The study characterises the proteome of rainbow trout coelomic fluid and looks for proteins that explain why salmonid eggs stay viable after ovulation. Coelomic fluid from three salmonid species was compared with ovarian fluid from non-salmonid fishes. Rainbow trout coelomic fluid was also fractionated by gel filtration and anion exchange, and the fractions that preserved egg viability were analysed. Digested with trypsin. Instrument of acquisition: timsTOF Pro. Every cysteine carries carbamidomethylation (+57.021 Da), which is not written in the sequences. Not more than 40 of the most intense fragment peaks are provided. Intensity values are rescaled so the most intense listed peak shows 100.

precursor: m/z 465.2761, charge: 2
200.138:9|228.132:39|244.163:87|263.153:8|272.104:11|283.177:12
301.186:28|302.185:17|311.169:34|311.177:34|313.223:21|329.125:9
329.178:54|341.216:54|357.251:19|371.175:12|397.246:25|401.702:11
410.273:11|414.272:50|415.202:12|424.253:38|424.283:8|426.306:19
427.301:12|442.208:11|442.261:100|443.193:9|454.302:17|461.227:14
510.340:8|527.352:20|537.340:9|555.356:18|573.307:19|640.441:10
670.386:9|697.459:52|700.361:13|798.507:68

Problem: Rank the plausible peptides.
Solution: MTGGILIPK
ID confidence: 0.99

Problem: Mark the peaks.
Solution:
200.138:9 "?"|228.132:39 "internal GGI"|244.163:87 "y2"|263.153:8 "?"|272.104:11 "b3-H2O"|283.177:12 "?"
301.186:28 "?"|302.185:17 "?"|311.169:34 "?"|311.177:34 "?"|313.223:21 "?"|329.125:9 "b4-H2O"
329.178:54 "?"|341.216:54 "internal GGIL"|357.251:19 "y3"|371.175:12 "?"|397.246:25 "?"|401.702:11 "?"
410.273:11 "?"|414.272:50 "?"|415.202:12 "?"|424.253:38 "?"|424.283:8 "?"|426.306:19 "?"
427.301:12 "?"|442.208:11 "b5-H2O"|442.261:100 "?"|443.193:9 "?"|454.302:17 "?"|461.227:14 "?"
510.340:8 "?"|527.352:20 "?"|537.340:9 "?"|555.356:18 "?"|573.307:19 "b6"|640.441:10 "y6"
670.386:9 "?"|697.459:52 "y7"|700.361:13 "?"|798.507:68 "y8"